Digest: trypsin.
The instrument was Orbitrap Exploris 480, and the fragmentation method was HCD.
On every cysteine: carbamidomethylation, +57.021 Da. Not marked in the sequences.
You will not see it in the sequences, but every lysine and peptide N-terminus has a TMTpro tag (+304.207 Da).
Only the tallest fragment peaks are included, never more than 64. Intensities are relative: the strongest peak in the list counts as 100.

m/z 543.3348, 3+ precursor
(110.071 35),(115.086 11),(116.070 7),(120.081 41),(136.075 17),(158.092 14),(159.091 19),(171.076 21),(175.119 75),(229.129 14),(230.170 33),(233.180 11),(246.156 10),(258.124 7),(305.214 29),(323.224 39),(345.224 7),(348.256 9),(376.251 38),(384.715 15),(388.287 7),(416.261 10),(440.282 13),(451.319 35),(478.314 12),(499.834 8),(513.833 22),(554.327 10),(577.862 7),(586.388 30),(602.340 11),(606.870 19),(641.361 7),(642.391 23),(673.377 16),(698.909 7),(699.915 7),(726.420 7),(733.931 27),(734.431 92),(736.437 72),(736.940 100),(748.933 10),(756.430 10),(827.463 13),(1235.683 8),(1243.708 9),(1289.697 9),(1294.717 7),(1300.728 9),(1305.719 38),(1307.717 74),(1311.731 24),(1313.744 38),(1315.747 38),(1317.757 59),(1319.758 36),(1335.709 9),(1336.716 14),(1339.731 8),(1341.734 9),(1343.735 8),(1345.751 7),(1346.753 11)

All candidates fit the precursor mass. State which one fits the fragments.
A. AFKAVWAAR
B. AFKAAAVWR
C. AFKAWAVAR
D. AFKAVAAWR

Answer: C
Matched b and y ions by option: 7 for A, 6 for B, 11 for C and 6 for D.

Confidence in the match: high, 99%
Labelled peaks: [(120.081, "immonium F"), (158.092, "y1-NH3"), (159.091, "immonium W"), (175.119, "y1"), (229.129, "y2-NH3"), (246.156, "y2"), (305.214, "tag ion"), (345.224, "y3"), (348.256, "a1"), (376.251, "b1"), (416.261, "y4"), (478.314, "b3^2"), (513.833, "b4^2"), (602.340, "y5"), (606.870, "b5^2"), (642.391, "b6^2"), (673.377, "y6")]